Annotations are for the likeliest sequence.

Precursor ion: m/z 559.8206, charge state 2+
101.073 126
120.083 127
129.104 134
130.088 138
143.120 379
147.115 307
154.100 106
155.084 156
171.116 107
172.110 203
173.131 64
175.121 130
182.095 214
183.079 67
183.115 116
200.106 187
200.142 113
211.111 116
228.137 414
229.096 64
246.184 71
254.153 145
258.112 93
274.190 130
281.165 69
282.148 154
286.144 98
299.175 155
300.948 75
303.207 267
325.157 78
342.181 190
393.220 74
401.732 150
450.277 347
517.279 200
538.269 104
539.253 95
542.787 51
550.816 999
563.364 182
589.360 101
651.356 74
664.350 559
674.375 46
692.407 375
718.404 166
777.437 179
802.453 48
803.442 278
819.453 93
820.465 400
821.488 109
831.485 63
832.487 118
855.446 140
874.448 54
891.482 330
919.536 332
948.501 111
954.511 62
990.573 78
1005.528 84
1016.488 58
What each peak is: 101.073: a1+, 120.083: imm. F, 129.104: y1-H2O+, 130.088: y1-NH3+, 143.120: internal-AV-CO, 147.115: y1+, 171.116: internal-AV, 172.110: a2+, 182.095: b2-H2O+, 183.079: b2-NH3+, 200.106: b2+, 200.142: internal-VQ-CO, 228.137: internal-VQ, 246.184: y2+, 258.112: internal-QE, 281.165: b3-H2O+, 282.148: b3-NH3+, 299.175: b3+, 303.207: y3+, 401.732: y7-H2O++, 450.277: y4+, 538.269: b5-H2O+, 539.253: b5-NH3+, 550.816: parent-H2O++, 563.364: y5+, 651.356: b6-H2O+, 692.407: y6+, 802.453: y7-H2O+, 803.442: y7-NH3+, 820.465: y7+, 855.446: b8-H2O+, 919.536: y8+, 954.511: b9-H2O+, 990.573: y9+
Candidate: QAVQEIFGVK
How sure: 99%
Backbone bonds with an ion: 9 of 9; Organism: Carnobacterium maltaromaticum; Order not shown by the fragments: none

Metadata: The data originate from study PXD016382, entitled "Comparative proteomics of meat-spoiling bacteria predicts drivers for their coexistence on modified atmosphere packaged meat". Conditions of this sample: material: bacterial cells; medium: meat simulation medium; time: exponential growth phase. Cleaved with trypsin. The peptide ions were fragmented by HCD; the mass spectrometer was Q Exactive HF-X.